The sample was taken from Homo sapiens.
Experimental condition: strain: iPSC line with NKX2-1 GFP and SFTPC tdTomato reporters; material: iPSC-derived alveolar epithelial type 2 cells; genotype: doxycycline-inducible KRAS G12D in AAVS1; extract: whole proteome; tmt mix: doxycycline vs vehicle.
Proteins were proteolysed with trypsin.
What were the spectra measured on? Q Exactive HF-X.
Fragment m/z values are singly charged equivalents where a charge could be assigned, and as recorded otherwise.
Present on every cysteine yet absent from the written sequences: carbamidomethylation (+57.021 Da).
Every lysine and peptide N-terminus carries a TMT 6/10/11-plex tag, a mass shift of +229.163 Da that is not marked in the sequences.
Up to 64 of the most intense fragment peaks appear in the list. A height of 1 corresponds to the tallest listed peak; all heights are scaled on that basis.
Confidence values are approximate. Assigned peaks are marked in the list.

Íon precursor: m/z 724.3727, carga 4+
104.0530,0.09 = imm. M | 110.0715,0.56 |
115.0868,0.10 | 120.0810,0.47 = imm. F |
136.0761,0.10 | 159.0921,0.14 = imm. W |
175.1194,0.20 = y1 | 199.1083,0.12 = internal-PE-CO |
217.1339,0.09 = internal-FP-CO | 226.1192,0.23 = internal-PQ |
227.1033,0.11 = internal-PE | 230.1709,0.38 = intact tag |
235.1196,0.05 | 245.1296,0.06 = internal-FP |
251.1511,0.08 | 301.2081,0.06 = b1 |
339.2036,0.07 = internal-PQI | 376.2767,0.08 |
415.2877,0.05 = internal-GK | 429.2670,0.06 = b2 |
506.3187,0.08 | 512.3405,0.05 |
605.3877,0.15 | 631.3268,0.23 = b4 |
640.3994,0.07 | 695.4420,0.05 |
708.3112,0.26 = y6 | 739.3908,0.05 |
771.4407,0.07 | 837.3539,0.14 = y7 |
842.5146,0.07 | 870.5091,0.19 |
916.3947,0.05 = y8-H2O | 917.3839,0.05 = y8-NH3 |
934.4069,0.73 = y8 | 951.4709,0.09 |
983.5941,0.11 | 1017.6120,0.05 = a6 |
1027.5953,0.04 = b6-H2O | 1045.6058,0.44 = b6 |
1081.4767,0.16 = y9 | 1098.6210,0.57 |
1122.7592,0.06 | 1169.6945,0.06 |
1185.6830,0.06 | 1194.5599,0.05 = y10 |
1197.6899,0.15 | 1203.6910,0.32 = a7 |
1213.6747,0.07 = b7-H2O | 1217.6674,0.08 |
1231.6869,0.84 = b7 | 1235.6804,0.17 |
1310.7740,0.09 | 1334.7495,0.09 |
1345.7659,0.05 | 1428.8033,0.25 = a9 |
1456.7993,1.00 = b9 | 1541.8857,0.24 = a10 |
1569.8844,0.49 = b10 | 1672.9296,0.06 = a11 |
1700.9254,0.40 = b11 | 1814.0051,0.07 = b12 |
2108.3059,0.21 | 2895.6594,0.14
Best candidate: AQSN[Deamidated]GKWPQIMIFPEGTCTNR
Estimated confidence: 98%
Theoretical neutral mass: 2893.4621 Da
Explained intensity: 69%
Bond coverage: 13 of 20
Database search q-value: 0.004
Source protein: Lysophosphatidylcholine acyltransferase 1 (LPCAT1, Q8NF37)
Residues: 194-214
Taxon: Homo sapiens
Observed mass: 2893.462 Da
Residues whose order the peaks leave open: S3-N4, G5-K6, P8-Q9, G16-N20